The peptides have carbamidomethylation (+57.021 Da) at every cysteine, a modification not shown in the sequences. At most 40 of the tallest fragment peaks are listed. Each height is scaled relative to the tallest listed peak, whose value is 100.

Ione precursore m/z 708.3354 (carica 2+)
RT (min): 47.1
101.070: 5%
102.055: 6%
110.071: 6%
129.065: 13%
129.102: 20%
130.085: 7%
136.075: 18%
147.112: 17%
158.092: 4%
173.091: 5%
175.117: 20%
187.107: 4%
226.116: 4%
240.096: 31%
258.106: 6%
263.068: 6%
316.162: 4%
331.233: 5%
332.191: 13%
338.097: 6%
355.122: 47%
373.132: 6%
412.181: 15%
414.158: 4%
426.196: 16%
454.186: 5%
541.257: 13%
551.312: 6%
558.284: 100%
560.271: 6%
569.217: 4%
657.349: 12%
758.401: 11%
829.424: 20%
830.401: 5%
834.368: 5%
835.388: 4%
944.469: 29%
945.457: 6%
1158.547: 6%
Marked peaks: y1 147.112 | y3 332.191 | y5 558.284 | y6 657.349 | y7 758.401 | y8 829.424 | y9 944.469 | y11 1158.547 | b2 258.106 | b3 373.132 | y1-H2O 129.102 | y1-NH3 130.085 | y5-NH3 541.257 | b2-H2O 240.096 | b3-H2O 355.122 | b4-H2O 454.186 | b5-H2O 569.217 | a1 102.055 | int(AT) 173.091 | int(PENA) 412.181 | imm Q 101.070
Proposed sequence: EQDVDATVPENAK (99%)
Mass error: -1.0 ppm | Explained intensity: 72% | Cleavages seen: 9 of 12 | From protein: Jouberin (Ahi1, Q8K3E5)

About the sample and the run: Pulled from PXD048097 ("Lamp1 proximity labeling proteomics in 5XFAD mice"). Species sampled: Mus musculus. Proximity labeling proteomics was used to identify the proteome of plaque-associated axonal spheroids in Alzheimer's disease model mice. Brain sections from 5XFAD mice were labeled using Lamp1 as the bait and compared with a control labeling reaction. Sample details: treatment: proximity labeling with Lamp1 bait. Peptides were produced with trypsin as the protease. Note that the data were acquired on Q Exactive with HCD fragmentation.